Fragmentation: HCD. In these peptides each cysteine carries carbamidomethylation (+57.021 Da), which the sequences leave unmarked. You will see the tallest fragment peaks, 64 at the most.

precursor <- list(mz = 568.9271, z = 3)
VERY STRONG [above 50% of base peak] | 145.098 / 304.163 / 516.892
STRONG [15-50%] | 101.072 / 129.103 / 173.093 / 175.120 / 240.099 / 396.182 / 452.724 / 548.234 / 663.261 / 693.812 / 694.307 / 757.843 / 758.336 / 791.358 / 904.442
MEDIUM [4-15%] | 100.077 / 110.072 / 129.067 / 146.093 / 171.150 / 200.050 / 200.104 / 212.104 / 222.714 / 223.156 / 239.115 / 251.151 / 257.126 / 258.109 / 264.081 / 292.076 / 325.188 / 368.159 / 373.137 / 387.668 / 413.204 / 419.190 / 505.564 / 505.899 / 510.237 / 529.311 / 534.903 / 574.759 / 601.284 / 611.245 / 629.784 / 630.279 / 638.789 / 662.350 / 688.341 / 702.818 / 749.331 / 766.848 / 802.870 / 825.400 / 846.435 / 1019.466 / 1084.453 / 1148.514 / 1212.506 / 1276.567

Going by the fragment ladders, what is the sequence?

A neutral mass of 1703.759 Da follows from the precursor at m/z 568.9271 with charge 3+.

y series (read from the C-terminus; start 19.018, water plus a proton):
y1 175.120: +156.102 = R
y2 304.163: +129.043 = E
y3 419.190: +115.027 = D
y4 548.234: +129.044 = E
y5 663.261: +115.027 = D
y6 791.358: +128.097 = K
y7 904.442: +113.084 = L/I
y8 1019.466: +115.024 = D
y9 1148.514: +129.048 = E
y10 1276.567: +128.053 = Q
Delta (MH+ - last y): 428.20 = a stretch of undetermined residues

Reading, N- to C-terminus: [428.20 Da]QEDLKDEDER (unresolved stretches are given as masses). Each L may be isoleucine.

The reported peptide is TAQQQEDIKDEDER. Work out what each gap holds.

The gap of 428.20 is TAQQ, calculated 428.202.
Peptide mass: 1703.760 Da (calculated).

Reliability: very high, 99%
Peaks accounted for: y1 at 175.12 | y2 at 304.16 | y3 at 419.19 | y4 at 548.23 | y5 at 663.26 | y6 at 791.36 | y6 2+ at 396.18 | y7 at 904.44 | y7 2+ at 452.72 | y8 at 1019.47 | y8 2+ at 510.24 | y9 at 1148.51 | y9 2+ at 574.76 | y10 at 1276.57 | y10 2+ at 638.79 | y11 2+ at 702.82 | y12 2+ at 766.85 | b2 at 173.09 | y6-NH3 2+ at 387.67 | y10-H2O 2+ at 629.78 | y10-NH3 2+ at 630.28 | y11-H2O 2+ at 693.81 | y11-NH3 2+ at 694.31 | y12-H2O 2+ at 757.84 | y12-NH3 2+ at 758.34 | a2 at 145.10 | int AQ at 200.10 | int QE-H2O at 240.10 | int QQ at 257.13 | int QE at 258.11 | int QED at 373.14 | immonium Q at 101.07